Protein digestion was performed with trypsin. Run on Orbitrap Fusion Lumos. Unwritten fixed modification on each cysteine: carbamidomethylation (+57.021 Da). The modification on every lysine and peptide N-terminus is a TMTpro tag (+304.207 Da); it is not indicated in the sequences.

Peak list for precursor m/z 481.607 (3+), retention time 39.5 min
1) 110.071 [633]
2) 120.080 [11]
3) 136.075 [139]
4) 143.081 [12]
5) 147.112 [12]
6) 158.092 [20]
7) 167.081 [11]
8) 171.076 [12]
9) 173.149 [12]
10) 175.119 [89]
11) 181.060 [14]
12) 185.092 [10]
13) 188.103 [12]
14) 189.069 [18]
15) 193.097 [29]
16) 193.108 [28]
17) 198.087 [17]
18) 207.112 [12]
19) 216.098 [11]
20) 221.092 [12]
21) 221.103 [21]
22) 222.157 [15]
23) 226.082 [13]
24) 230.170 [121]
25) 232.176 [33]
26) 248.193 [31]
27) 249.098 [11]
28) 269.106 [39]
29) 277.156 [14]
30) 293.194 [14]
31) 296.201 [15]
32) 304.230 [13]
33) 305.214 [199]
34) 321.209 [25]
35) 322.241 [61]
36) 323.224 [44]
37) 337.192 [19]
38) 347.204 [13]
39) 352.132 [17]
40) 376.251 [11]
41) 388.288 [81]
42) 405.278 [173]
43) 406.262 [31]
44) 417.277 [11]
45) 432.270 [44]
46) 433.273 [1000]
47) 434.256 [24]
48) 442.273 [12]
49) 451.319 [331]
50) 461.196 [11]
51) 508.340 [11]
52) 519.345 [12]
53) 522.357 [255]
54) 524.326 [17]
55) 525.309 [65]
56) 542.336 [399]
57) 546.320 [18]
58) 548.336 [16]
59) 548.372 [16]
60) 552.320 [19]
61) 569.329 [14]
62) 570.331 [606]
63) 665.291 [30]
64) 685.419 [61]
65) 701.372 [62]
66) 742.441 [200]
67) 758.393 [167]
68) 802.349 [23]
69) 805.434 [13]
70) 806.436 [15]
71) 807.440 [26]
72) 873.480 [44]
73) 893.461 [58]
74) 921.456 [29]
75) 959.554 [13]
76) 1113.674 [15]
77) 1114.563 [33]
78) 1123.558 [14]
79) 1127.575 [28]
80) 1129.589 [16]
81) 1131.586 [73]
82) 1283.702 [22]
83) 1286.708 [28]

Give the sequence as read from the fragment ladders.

The 3+ precursor ion, m/z 481.607, has neutral mass 1441.799 Da.

y series, read from the C-terminus, beginning at water plus a proton (19.018):
y1 451.319: +432.301 = K(+304.21)
y2 522.357: +71.038 = A
y3 685.419: +163.062 = Y
y4 742.441: +57.022 = G
y5 873.480: +131.039 = M
What is left from the last y ion to MH+: 569.33 = a gap that fits H + Q, after taking off the terminal +304.21 (order open)

b series, read from the N-terminus, beginning at a proton (1.007):
b1 433.273: +432.266 = Q with the terminal +304.21
b2 570.331: +137.058 = H
b3 701.372: +131.041 = M
b4 758.393: +57.021 = G
b5 921.456: +163.063 = Y
The whole peptide (MH+ - H2O) lies 503.34 above the last b ion, matching a gap that fits A + K(+304.21) (order open)

The match is the peptide QHMGYAK. Its calculated mass is 1441.800 Da.

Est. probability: 99%
Fragment matches: 451.319 is y1 +K; 522.357 is y2 +A; 685.419 is y3 +Y; 742.441 is y4 +G; 873.480 is y5 +M; 433.273 is b1 +Q; 570.331 is b2 +H; 701.372 is b3 +M; 758.393 is b4 +G; 921.456 is b5 +Y; 552.320 is b2-H2O; 277.156 is b2-NH3++; 405.278 is a1; 542.336 is a2; 893.461 is a5; 189.069 is int. MG; 193.097 is int. GY-CO; 221.092 is int. GY; 269.106 is int. HM; 352.132 is int. MGY; 110.071 is immonium H; 136.075 is immonium Y; 305.214 is intact tag